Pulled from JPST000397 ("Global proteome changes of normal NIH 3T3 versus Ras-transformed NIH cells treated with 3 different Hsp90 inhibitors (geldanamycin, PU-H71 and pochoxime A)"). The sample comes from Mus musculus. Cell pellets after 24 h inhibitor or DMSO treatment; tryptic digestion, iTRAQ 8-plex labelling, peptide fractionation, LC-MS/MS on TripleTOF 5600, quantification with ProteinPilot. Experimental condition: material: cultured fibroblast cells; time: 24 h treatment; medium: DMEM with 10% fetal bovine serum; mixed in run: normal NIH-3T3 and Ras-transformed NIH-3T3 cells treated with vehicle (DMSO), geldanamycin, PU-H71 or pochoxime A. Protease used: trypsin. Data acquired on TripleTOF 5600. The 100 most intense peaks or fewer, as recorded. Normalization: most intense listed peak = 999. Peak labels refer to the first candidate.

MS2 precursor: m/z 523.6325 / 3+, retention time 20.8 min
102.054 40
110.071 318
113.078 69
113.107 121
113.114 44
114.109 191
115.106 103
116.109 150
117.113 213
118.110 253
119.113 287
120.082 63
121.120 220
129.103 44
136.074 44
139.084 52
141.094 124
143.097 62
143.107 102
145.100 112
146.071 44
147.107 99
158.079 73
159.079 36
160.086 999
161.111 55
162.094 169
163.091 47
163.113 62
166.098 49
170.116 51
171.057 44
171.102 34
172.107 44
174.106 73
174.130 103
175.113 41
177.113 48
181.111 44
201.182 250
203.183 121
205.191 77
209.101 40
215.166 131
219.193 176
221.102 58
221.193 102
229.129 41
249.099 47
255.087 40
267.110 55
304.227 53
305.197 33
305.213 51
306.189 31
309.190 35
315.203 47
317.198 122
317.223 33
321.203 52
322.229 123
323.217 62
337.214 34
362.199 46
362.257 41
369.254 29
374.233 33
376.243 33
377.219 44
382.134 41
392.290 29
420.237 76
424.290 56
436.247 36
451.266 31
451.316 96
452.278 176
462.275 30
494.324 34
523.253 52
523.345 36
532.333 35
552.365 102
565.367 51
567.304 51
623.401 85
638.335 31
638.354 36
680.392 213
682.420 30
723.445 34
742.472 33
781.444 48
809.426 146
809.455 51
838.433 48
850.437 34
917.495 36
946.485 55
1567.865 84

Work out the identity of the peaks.
102.054 [imm. E], 110.071 [imm. H], 113.107 [reporter], 113.114 [reporter], 114.109 [reporter], 115.106 [reporter], 116.109 [reporter], 117.113 [reporter], 118.110 [reporter], 119.113 [reporter], 121.120 [reporter], 305.213 [tag ion], 424.290 [a1+], 436.247 [y5-H2O++], 451.316 [y1+], 452.278 [b1+], 552.365 [y2+], 565.367 [b2+], 623.401 [y3+], 680.392 [b3+], 809.426 [b4+], 946.485 [b5+]

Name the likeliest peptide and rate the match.
[+304.2054]-FIDEHATK[+304.2054]
Confidence in the match: 0.99
Alternative assignments: none in contention

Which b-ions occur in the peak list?
b1, b2, b3, b4 and b5.

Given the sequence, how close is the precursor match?
Calculated m/z 523.6346 implies an error of -4.0 ppm.

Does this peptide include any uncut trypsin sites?
No.

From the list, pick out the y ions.
y1, y2 and y3.